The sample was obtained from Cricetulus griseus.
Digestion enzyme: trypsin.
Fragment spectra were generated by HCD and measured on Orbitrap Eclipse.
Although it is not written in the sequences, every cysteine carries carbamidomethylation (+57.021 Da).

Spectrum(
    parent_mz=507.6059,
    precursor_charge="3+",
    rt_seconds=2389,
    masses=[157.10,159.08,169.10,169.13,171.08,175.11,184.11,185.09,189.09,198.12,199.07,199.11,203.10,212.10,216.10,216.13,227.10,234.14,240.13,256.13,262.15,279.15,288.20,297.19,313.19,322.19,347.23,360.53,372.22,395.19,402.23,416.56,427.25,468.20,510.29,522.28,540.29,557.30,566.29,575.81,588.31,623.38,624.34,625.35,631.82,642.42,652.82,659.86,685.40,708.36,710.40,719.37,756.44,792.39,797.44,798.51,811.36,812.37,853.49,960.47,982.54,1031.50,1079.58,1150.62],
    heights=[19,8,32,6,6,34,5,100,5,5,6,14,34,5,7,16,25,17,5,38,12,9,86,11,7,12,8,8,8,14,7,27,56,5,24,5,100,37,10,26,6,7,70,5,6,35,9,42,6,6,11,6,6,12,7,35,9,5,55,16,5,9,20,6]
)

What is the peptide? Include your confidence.
TTAPAPEPAKPGDLR 99%

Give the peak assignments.
169.10 → AP internal
175.11 → a2
185.09 → b2-H2O
199.11 → PE-CO internal
203.10 → b2
227.10 → PE internal
240.13 → APA internal
256.13 → b3-H2O
279.15 → y5²⁺
288.20 → y2
297.19 → PAK internal
395.19 → PAPE internal
416.56 → y12³⁺
427.25 → y8²⁺
522.28 → b11-H2O²⁺
540.29 → y10²⁺
557.30 → y5
566.29 → PAKPGD internal
575.81 → y11²⁺
624.34 → y12²⁺
659.86 → y13²⁺
685.40 → y6
853.49 → y8
982.54 → y9
1079.58 → y10
1150.62 → y11
Likely also present: ESSSIYISK (2+, m/z 507.26): y2 234.14, y3 347.23, y4 510.29, y5 623.38, y6 710.40, y7 797.44